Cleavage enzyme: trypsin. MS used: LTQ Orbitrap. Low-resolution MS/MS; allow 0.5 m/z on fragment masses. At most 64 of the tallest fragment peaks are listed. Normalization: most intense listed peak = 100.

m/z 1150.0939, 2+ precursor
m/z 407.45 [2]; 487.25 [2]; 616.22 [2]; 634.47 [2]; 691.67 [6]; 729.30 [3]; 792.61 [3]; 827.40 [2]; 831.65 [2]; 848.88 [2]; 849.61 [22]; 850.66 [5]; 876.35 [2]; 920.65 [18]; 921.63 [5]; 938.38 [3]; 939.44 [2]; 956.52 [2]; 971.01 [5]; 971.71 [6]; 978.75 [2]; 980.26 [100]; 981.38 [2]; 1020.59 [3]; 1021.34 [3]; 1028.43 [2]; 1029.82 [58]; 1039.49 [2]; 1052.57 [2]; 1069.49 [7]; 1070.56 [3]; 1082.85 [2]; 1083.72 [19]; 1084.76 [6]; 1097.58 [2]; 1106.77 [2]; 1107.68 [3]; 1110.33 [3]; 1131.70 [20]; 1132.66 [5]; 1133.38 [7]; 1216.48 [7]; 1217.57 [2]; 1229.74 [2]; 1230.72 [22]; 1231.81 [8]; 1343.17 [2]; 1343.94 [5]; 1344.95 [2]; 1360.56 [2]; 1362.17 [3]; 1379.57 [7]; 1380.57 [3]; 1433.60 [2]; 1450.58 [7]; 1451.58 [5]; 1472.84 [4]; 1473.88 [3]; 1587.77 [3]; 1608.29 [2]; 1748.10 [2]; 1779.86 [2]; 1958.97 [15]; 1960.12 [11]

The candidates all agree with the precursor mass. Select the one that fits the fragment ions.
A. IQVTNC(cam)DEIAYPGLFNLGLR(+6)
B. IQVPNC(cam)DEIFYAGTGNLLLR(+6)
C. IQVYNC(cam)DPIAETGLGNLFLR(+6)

Option B. Matched b and y ions: 5 for A, 24 for B and 3 for C.

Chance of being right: 0.99
Assigned peaks:
y5	634.47
y6	691.67
y7	792.61
b7	827.40
y8	849.61
y8 iso1	850.66
y9	920.65
y9 iso1	921.63
b8-H2O	938.38
b8	956.52
y17-H2O++	971.01
y17++	980.26
y18-H2O++	1020.59
y18++	1029.82
b9-NH3	1052.57
b9	1069.49
b9 iso1	1070.56
y10	1083.72
y10 iso1	1084.76
b10	1216.48
b10 iso1	1217.57
y11	1230.72
y11 iso1	1231.81
y12	1343.94
y12 iso1	1344.95
b11	1379.57
b11 iso1	1380.57
b12	1450.58
b12 iso1	1451.58
y13	1472.84
y13 iso1	1473.88
y14	1587.77
b16	1779.86
y17	1958.97
y17 iso1	1960.12